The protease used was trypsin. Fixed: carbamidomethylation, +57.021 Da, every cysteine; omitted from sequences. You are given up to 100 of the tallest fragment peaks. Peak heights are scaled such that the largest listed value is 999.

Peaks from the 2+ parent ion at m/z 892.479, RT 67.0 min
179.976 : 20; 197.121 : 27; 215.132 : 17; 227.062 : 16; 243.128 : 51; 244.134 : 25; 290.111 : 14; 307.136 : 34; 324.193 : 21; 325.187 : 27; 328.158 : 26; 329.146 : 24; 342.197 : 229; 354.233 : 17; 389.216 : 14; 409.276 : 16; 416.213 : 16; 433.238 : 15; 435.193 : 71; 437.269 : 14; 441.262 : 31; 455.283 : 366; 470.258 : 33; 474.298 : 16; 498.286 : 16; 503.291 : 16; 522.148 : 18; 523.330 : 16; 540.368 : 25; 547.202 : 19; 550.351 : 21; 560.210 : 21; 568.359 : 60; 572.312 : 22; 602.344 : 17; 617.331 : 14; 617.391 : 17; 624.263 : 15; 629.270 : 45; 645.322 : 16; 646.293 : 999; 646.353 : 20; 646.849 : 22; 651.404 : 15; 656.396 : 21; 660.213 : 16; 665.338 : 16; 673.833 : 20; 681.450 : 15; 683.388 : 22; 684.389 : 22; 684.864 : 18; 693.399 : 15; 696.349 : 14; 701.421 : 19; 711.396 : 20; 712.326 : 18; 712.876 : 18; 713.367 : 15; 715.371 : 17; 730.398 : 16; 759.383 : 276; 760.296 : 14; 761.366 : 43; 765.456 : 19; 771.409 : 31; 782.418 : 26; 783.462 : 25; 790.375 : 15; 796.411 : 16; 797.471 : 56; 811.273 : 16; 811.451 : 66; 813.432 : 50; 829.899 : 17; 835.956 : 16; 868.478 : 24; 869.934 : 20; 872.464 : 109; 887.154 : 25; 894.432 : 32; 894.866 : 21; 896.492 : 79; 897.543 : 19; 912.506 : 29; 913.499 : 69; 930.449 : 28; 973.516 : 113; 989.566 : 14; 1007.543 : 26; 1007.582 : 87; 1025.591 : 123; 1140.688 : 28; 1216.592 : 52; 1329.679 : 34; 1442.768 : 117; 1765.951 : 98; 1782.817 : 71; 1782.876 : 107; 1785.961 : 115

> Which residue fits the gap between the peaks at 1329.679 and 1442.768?
The two peaks differ by 113.089; this matches leucine or isoleucine (L/I), residue mass 113.084.

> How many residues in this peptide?
It has 15 residues.

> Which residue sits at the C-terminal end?
K, lysine.

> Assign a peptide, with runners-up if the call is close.
EIVILDQTLLPNQCK, confident, 99%

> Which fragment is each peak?
290.11 y2-17, 307.14 y2, 324.19 b3-18, 325.19 int LPN, 342.20 b3, 435.19 y3, 437.27 b4-18, 455.28 b4, 470.26 int ILDQ, 540.37 a5, 550.35 b5-18, 568.36 b5, 629.27 y5-17, 646.29 y5, 665.34 y11(2+), 683.39 b6, 712.88 y12-18(2+), 713.37 y12-17(2+), 759.38 y6, 771.41 y13(2+), 783.46 a7, 811.45 b7, 872.46 y7, 912.51 b8, 973.52 y8, 1007.58 b9-18, 1025.59 b9, 1216.59 y10, 1329.68 y11, 1442.77 y12

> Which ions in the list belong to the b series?
b3, b4, b5, b6, b7, b8 and b9.